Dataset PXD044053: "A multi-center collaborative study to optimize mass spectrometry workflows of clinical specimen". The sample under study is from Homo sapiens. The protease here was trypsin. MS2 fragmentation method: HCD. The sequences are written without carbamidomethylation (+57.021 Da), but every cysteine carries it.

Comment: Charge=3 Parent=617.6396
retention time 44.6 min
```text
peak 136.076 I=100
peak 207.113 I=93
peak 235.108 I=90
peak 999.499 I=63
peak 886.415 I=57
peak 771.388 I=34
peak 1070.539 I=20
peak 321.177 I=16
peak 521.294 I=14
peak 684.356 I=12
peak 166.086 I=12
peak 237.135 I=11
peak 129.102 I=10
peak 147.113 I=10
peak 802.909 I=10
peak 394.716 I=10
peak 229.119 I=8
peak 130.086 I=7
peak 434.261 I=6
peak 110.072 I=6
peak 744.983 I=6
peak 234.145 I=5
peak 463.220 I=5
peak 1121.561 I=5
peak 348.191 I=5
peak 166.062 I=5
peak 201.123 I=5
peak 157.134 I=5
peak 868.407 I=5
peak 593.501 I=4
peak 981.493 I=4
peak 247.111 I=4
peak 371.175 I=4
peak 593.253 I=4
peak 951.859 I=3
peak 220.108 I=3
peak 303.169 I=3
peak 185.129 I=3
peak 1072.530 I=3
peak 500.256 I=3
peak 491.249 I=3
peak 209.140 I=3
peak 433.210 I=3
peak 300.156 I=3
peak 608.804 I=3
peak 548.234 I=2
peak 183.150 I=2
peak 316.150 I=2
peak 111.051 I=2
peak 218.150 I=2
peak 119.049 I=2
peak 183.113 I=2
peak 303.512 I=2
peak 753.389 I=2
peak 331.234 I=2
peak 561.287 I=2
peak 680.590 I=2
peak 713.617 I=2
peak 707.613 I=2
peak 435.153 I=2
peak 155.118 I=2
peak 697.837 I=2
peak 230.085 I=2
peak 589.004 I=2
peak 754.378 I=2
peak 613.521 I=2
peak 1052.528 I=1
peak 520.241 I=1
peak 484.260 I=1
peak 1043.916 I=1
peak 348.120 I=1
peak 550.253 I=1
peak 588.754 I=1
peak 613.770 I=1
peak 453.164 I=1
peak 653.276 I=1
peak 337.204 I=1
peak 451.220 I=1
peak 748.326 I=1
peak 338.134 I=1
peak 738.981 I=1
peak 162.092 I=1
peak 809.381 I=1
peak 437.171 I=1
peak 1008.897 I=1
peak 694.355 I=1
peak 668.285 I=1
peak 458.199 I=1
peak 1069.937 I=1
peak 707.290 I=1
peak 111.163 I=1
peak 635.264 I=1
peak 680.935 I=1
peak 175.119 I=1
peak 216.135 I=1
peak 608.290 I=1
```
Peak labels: no ion series assigned
Ranking: no peptide assigned
Observed mass: 1849.897 Da